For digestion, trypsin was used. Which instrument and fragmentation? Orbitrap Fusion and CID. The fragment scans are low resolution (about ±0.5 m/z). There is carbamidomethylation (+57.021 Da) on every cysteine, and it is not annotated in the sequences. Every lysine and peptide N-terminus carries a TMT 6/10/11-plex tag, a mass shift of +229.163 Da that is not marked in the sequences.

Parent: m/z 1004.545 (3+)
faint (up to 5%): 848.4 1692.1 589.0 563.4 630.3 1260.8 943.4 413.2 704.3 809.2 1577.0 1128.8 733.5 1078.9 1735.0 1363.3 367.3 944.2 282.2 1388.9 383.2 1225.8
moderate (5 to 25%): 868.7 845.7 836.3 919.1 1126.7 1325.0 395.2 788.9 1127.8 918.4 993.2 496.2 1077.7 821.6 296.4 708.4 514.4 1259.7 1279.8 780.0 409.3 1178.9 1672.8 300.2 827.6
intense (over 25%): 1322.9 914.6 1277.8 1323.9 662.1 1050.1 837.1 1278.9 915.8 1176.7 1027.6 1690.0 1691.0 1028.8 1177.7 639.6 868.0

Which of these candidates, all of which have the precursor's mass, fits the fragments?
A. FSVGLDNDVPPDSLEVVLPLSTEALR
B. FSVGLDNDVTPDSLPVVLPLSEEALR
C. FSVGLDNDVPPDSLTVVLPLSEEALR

The answer is FSVGLDNDVTPDSLPVVLPLSEEALR, option B. Ion matches (b and y): 9 for A, 20 for B and 14 for C.

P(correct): 0.99
Identified fragments: 704.3 (y6); 409.3 (y7²⁺); 914.6 (y8); 1027.6 (y9); 514.4 (y9²⁺); 1126.7 (y10); 1225.8 (y11); 1322.9 (y12); 662.1 (y12²⁺); 1735.0 (y16); 868.0 (y16²⁺); 918.4 (y17²⁺); 563.4 (b3); 282.2 (b3²⁺); 733.5 (b5); 367.3 (b5²⁺); 848.4 (b6); 1077.7 (b8); 1176.7 (b9); 1277.8 (b10); 639.6 (b10²⁺); 1577.0 (b13); 788.9 (b13²⁺); 1690.0 (b14); 845.7 (b14²⁺); 993.2 (b17²⁺); 1050.1 (b18²⁺); 1259.7 (b10-H2O); 780.0 (b13-H2O²⁺); 1672.8 (b14-NH3); 915.8 (y8 isotope); 1028.8 (y9 isotope); 1127.8 (y10 isotope); 1177.7 (b9 isotope); 1278.9 (b10 isotope); 1323.9 (y12 isotope); 1691.0 (b14 isotope)